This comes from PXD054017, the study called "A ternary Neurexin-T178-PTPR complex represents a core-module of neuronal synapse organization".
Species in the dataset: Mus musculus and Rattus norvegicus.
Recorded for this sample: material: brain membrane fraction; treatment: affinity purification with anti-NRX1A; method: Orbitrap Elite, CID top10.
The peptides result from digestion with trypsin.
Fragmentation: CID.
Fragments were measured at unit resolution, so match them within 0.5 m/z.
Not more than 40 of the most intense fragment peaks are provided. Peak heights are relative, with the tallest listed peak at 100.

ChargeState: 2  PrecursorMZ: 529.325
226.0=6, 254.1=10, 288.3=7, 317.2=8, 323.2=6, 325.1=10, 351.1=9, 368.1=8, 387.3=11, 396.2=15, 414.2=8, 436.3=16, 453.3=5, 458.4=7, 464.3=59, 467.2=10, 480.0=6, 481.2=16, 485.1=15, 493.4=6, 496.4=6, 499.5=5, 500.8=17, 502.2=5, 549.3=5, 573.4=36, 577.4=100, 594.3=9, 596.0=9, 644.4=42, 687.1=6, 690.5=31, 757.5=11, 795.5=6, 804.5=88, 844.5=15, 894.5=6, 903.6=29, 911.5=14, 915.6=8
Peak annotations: 577.4 y5, 804.5 y7, 464.3 y4, 690.5 y6, 903.6 y8, 500.8 y9^2+, 481.2 b5, 911.5 b9, 254.1 b3, 594.3 b6, 351.1 b4-NH3, 368.1 b4, 317.2 y3, 795.5 b8-NH3, 894.5 b9-NH3, 226.0 a3, 453.3 a5
Peptide: GPVNIIFAVK [secure]
Formula: C51H84N12O12
Matched intensity: 61%
Bond coverage: 8 of 9
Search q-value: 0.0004
Neutral mass: 1056.635 Da